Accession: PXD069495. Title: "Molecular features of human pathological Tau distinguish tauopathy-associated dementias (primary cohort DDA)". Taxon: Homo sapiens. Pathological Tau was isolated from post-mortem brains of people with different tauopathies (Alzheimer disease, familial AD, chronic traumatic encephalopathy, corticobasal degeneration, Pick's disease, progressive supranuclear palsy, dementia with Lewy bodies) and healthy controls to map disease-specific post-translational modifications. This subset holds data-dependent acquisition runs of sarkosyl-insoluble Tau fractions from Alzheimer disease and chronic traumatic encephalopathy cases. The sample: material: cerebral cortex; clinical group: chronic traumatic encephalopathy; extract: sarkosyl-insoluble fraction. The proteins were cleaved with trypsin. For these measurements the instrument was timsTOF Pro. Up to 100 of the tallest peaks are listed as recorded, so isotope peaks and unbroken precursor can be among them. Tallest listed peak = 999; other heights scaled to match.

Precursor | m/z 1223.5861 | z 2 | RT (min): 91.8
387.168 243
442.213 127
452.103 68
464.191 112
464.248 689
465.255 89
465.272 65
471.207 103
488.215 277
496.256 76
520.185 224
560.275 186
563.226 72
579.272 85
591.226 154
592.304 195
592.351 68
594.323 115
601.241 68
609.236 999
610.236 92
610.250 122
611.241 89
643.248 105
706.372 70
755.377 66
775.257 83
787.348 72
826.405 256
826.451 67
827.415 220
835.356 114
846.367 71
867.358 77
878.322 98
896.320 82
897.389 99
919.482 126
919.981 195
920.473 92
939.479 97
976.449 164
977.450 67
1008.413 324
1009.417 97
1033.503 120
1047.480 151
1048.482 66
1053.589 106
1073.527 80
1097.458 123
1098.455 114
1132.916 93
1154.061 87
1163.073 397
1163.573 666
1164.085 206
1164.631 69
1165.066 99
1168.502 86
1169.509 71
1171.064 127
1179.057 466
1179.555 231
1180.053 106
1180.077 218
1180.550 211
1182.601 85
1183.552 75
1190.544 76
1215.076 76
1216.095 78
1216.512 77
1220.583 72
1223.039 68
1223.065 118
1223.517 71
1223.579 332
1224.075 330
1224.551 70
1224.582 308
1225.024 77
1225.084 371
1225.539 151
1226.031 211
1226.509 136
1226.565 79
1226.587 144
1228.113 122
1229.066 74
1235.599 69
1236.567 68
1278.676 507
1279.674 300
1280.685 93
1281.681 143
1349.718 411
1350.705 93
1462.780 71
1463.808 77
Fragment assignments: 464.248 = y4, 465.255 = y4+i, 560.275 = int. PDYIA, 591.226 = b5-H2O, 592.304 = y5, 609.236 = b5, 610.236 = b5+i, 755.377 = y6, 826.405 = y7, 827.415 = y7+i, 919.482 = y16^2, 919.981 = y16^2+i, 939.479 = y8, 1097.458 = b9, 1098.455 = b9+i, 1168.502 = b10, 1169.509 = b10+i, 1215.076 = prec-NH3^2, 1223.579 = prec^2, 1224.075 = prec^2+i, 1224.582 = prec^2+2i, 1225.084 = prec^2+3i, 1278.676 = y11, 1279.674 = y11+i, 1280.685 = y11+2i, 1281.681 = y11+3i, 1349.718 = y12, 1462.780 = y13
Rank 1: (+27.99)-TFC(+71.04)GTPDYIAPEIIAYQPYGK - 0.35
Precursor neutral mass: 2445.158 Da